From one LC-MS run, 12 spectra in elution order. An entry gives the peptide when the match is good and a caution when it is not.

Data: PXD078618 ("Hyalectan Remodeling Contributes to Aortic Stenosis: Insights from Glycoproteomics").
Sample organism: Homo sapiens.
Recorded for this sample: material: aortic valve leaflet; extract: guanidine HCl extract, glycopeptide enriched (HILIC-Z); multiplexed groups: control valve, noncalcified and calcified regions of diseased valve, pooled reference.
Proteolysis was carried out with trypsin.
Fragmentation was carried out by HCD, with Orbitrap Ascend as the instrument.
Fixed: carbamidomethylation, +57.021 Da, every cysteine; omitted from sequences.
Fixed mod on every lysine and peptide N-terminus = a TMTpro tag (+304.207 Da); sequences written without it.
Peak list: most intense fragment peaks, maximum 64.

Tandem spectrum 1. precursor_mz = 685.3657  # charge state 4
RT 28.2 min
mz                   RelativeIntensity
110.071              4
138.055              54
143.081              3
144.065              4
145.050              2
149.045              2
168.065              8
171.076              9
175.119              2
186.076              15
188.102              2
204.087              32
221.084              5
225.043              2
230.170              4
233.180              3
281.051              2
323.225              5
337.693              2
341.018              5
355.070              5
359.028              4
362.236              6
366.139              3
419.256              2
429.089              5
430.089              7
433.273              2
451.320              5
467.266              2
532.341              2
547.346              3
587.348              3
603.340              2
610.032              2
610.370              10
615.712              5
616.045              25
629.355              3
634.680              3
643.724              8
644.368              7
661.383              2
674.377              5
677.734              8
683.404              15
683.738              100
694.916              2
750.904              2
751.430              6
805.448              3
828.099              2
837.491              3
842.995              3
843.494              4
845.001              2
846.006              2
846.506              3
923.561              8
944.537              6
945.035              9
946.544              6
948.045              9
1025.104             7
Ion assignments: 138.055 oxonium HexNAc fragment, 144.065 oxonium HexNAc fragment, 168.065 oxonium HexNAc-2H2O, 186.076 oxonium HexNAc-H2O, 204.087 oxonium HexNAc, 366.139 oxonium HexHexNAc, 419.256 b1, 451.320 y1, 532.341 b2, 547.346 b4^2+, 616.045 Y0^3+, 661.383 b3, 683.738 Y1^3+, 751.430 Y2^3+, 805.448 Y3^3+, 923.561 Y0^2+, 1025.104 Y1^2+
Possible identities:
#1 NLEKN[Glycan:HexNAc2Hex3]STK, 0.90
Precursor mass error: +0.8 ppm
Bonds covered: 5 of 7
From protein: Prosaposin (PSAP, P07602)
Organism: Homo sapiens

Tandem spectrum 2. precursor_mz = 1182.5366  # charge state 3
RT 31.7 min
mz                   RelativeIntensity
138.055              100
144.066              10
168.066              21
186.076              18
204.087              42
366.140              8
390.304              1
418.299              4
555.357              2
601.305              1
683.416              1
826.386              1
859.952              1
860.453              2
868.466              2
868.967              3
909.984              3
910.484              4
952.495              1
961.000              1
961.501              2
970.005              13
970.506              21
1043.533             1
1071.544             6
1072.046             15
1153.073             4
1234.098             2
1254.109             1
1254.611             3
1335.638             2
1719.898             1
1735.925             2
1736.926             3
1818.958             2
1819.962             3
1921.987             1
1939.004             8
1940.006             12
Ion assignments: 138.055 oxonium HexNAc fragment, 144.066 oxonium HexNAc fragment, 168.066 oxonium HexNAc-2H2O, 186.076 oxonium HexNAc-H2O, 204.087 oxonium HexNAc, 366.140 oxonium HexHexNAc, 390.304 a1, 418.299 b1, 555.357 b2, 683.416 b3, 826.386 y6, 868.466 Y0^2+, 868.967 Y0^2+ isotope, 970.005 Y1^2+, 970.506 Y1^2+ isotope, 1071.544 Y2^2+, 1072.046 Y2^2+ isotope, 1735.925 Y0, 1736.926 Y0 isotope, 1939.004 Y1, 1940.006 Y1 isotope
Possible identities:
#1 IHQNITYQVCR, glycosylated (about 1810 Da of glycan, composition uncertain), 0.90

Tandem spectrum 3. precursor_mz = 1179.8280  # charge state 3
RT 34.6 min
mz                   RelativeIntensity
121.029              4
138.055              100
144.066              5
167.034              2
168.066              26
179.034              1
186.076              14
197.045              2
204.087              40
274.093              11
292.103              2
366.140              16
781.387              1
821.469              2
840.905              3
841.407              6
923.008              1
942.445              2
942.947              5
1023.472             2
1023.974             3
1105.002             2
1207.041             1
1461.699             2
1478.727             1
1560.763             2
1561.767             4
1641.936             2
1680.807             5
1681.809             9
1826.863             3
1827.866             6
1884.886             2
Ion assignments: no ion series assigned
Possible identities: none found

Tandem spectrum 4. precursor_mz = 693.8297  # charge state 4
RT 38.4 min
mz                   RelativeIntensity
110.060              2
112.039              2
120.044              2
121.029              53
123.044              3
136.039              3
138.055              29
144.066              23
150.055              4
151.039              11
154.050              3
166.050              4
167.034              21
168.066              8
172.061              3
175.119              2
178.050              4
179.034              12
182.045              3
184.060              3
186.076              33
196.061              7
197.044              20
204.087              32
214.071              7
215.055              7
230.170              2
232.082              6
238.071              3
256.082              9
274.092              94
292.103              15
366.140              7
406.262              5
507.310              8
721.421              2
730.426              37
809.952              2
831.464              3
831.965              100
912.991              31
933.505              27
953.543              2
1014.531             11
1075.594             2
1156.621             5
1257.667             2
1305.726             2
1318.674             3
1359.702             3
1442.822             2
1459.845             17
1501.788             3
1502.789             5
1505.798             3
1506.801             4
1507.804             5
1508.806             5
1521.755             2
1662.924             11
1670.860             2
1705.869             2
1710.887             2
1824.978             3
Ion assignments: 138.055 oxonium HexNAc fragment, 144.066 oxonium HexNAc fragment, 168.066 oxonium HexNAc-2H2O, 175.119 y1, 186.076 oxonium HexNAc-H2O, 204.087 oxonium HexNAc, 274.092 oxonium NeuAc-H2O, 292.103 oxonium NeuAc, 366.140 oxonium HexHexNAc, 406.262 b1, 507.310 b2, 730.426 Y0^2+, 831.965 Y1^2+, 953.543 y9, 1075.594 b8, 1459.845 Y0, 1662.924 Y1
Possible identities:
#1 TTPPTTATPIR with O-linked sugar of composition HexNAc2Hex2NeuAc2 (+1312.455 Da); the site is not settled, 0.90

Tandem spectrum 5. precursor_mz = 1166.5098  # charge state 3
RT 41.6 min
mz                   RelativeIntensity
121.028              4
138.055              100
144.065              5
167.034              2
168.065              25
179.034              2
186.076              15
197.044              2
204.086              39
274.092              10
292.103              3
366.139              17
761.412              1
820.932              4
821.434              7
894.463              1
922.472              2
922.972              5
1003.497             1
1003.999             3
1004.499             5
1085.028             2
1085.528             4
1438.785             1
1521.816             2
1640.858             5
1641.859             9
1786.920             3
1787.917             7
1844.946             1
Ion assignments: no ion series assigned
Possible identities: no confident match

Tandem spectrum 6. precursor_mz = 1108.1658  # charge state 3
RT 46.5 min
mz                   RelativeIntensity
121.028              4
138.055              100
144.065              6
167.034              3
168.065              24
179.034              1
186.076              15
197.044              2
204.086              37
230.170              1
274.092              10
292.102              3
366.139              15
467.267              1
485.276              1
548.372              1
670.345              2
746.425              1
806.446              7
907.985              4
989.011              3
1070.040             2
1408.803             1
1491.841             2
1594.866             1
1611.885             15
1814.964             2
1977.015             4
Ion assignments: no ion series assigned
Possible identities: unknown

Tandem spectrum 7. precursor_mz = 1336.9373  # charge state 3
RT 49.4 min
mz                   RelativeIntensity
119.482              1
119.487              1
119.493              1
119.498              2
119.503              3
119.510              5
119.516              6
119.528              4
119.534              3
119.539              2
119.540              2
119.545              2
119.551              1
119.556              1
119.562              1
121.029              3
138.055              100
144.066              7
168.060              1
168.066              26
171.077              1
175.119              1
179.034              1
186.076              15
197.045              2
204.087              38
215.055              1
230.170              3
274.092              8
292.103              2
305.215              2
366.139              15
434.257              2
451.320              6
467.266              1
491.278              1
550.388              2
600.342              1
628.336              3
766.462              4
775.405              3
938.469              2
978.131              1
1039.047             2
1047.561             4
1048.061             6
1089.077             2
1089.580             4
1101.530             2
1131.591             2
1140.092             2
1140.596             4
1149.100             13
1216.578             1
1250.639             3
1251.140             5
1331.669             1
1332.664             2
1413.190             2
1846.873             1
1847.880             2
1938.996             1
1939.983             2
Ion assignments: 138.055 oxonium HexNAc fragment, 144.066 oxonium HexNAc fragment, 168.066 oxonium HexNAc-2H2O, 186.076 oxonium HexNAc-H2O, 204.087 oxonium HexNAc, 274.092 oxonium NeuAc-H2O, 292.103 oxonium NeuAc, 305.215 tag ion, 366.139 oxonium HexHexNAc, 434.257 b1, 451.320 y1, 491.278 b2, 550.388 y2, 600.342 a3, 628.336 b3, 766.462 y4, 775.405 b4, 938.469 b5, 1047.561 Y0^2+, 1048.061 Y0^2+ isotope, 1101.530 b6, 1149.100 Y1^2+, 1250.639 Y2^2+, 1251.140 Y2^2+ isotope, 1331.669 Y3^2+
Possible identities:
#1 EGHFYYN[Glycan:HexNAc4Hex5NeuAc1]ISEVK as its M+1 isotope, 0.90
Bonds covered: 9 of 11
From protein: Phospholipid transfer protein (PLTP, P55058)
Organism: Homo sapiens

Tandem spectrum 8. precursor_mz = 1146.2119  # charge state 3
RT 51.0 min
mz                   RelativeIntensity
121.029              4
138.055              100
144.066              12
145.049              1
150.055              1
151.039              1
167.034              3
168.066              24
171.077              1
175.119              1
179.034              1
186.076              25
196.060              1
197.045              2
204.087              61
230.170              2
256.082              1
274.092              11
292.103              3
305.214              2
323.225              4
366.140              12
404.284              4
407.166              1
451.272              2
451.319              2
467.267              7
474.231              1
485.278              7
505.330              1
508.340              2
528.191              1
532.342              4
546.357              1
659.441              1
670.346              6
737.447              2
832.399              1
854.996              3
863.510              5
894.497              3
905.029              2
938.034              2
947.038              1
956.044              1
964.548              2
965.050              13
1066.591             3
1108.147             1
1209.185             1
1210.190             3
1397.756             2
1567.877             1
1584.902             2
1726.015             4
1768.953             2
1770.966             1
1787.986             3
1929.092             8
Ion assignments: 138.055 oxonium HexNAc fragment, 144.066 oxonium HexNAc fragment, 168.066 oxonium HexNAc-2H2O, 186.076 oxonium HexNAc-H2O, 204.087 oxonium HexNAc, 274.092 oxonium NeuAc-H2O, 292.103 oxonium NeuAc, 305.214 tag ion, 366.140 oxonium HexHexNAc, 404.284 b1, 451.319 y1, 467.267 y6-NH3^2+, 508.340 y2, 528.191 oxonium Hex2HexNAc, 532.342 b2, 737.447 y4, 863.510 Y0^2+, 965.050 Y1^2+, 1066.591 Y2^2+, 1726.015 Y0, 1929.092 Y1
Possible identities:
#1 VQPFN[Glycan:HexNAc3Hex5NeuAc1]VTQGK, 0.90
Precursor mass error: +2.7 ppm
Bonds covered: 5 of 9
From protein: Lysosome-associated membrane glycoprotein 2 (LAMP2, P13473)
Organism: Homo sapiens

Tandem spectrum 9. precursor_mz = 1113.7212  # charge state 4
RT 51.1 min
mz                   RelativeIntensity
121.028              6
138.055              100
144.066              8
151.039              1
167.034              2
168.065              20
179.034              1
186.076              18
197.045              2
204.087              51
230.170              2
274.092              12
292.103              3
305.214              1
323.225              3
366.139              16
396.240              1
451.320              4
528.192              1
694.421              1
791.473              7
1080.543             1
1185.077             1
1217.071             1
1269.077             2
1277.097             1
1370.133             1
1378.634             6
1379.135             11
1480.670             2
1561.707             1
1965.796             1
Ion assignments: no ion series assigned
Possible identities: not identified

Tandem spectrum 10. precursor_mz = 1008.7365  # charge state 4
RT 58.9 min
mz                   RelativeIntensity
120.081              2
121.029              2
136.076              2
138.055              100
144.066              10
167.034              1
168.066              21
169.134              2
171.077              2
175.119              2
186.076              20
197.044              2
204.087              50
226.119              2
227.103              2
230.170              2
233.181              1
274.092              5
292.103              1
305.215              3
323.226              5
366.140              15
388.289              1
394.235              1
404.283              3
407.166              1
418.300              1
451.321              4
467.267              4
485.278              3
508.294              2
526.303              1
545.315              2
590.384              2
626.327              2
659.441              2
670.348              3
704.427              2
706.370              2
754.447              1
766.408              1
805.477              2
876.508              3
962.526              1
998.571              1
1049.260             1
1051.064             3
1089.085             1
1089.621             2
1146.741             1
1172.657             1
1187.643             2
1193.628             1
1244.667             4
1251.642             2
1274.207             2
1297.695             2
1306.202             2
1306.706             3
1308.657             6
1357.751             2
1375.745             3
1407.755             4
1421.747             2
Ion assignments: 136.076 Y immonium, 138.055 oxonium HexNAc fragment, 144.066 oxonium HexNAc fragment, 168.066 oxonium HexNAc-2H2O, 175.119 y1, 186.076 oxonium HexNAc-H2O, 204.087 oxonium HexNAc, 226.119 int. PQ, 305.215 tag ion, 366.140 oxonium HexHexNAc, 404.283 b1, 590.384 b3, 626.327 y10^2+, 704.427 b4, 766.408 y6, 805.477 b5, 876.508 b6, 962.526 y8-CH4SO, 1089.621 b8, 1172.657 b9-H2O, 1187.643 y10-CH4SO, 1244.667 y11-CH4SO, 1251.642 y10, 1306.202 Y0^2+, 1306.706 Y0^2+ isotope, 1308.657 y11, 1357.751 y12-CH4SO, 1407.755 Y1^2+, 1421.747 y12
Possible identities:
#1 VSVNTANVTLGPQLM[Oxidation]EVTVYR carrying about 1420 Da of N-glycan of unsettled composition, taking the precursor as the M+1 isotope peak, 0.90

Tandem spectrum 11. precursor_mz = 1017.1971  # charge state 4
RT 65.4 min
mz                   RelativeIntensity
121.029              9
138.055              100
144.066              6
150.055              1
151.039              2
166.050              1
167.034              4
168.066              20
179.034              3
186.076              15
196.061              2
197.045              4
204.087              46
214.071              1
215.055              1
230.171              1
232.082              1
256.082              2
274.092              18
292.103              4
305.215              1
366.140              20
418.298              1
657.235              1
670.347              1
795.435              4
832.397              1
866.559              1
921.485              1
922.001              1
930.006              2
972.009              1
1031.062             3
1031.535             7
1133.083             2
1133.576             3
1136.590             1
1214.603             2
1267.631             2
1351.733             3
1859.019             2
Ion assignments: 138.055 oxonium HexNAc fragment, 144.066 oxonium HexNAc fragment, 168.066 oxonium HexNAc-2H2O, 186.076 oxonium HexNAc-H2O, 204.087 oxonium HexNAc, 274.092 oxonium NeuAc-H2O, 292.103 oxonium NeuAc, 305.215 tag ion, 366.140 oxonium HexHexNAc, 418.298 b1, 657.235 oxonium HexHexNAcNeuAc, 795.435 y4, 930.006 Y0^2+, 1031.535 Y1^2+, 1133.083 Y2^2+, 1133.576 Y2^2+ isotope
Possible identities:
#1 LGN[Glycan:HexNAc4Hex5NeuAc2]WSAMPSCK as its M+2 isotope, 0.90
Bonds covered: 2 of 10
From protein: Beta-2-glycoprotein 1 (APOH, P02749)
Organism: Homo sapiens

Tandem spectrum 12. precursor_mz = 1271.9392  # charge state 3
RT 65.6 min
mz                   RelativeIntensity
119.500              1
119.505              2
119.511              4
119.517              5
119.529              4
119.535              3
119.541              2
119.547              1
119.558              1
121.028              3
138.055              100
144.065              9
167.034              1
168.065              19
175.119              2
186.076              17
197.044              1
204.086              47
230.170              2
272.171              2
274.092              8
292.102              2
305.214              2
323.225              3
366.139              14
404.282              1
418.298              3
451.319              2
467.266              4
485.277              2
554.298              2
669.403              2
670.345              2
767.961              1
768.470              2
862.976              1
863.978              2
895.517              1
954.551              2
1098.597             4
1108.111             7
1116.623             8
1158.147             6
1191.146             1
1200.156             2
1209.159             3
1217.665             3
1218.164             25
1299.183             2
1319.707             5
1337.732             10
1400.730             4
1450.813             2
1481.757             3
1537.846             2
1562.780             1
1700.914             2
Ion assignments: 138.055 oxonium HexNAc fragment, 144.065 oxonium HexNAc fragment, 168.065 oxonium HexNAc-2H2O, 175.119 y1, 186.076 oxonium HexNAc-H2O, 204.086 oxonium HexNAc, 272.171 y2, 305.214 tag ion, 366.139 oxonium HexHexNAc, 418.298 b1, 669.403 y6, 768.470 y7, 895.517 b5, 954.551 y8, 1116.623 Y0^2+, 1218.164 Y1^2+, 1337.732 y12, 1400.730 Y3^2+, 1450.813 y13, 1481.757 Y4^2+, 1537.846 y14, 1562.780 Y5^2+, 1700.914 y15
Possible identities:
#1 LNYSLPTGQWVGVQLPR plus an N-glycan near 1582 Da; its composition is open, 0.90